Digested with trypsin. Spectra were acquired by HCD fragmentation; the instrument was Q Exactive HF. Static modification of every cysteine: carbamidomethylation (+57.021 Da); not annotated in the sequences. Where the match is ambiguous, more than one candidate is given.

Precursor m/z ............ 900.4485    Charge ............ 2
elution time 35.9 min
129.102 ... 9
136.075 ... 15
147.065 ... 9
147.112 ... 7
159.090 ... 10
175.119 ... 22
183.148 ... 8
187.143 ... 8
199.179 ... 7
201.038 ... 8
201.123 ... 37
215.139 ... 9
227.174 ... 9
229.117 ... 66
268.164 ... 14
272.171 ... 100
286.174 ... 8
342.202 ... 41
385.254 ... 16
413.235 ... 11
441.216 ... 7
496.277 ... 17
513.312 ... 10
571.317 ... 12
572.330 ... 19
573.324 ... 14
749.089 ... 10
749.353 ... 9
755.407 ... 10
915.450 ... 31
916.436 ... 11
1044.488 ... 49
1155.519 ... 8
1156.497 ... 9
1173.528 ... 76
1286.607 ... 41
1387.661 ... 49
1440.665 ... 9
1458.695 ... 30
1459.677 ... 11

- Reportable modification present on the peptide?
  Negative.

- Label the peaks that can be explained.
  {"y(1) +R": 175.119, "y(2) +P": 272.171, "y(3) +I": 385.254, "y(4) +Q": 513.312, "y(6) +NQ": 755.407, "y(7) +C": 915.450, "y(8) +E": 1044.488, "y(9) +E": 1173.528, "y(10) +L": 1286.607, "y(11) +T": 1387.661, "y(12) +A": 1458.695, "b(2) +DL": 229.117, "b(3) +L": 342.202, "b(4) +A": 413.235, "y(9)-18": 1155.519, "y(9)-17": 1156.497, "b(5)-18": 496.277, "a(2)": 201.123, "int TL-28": 187.143, "int LL-28": 199.179, "int TL": 215.139, "int LL": 227.174, "int LAT-18": 268.164, "int LAT": 286.174}

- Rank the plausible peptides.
    DLLATLEECNQQIPR (almost certain)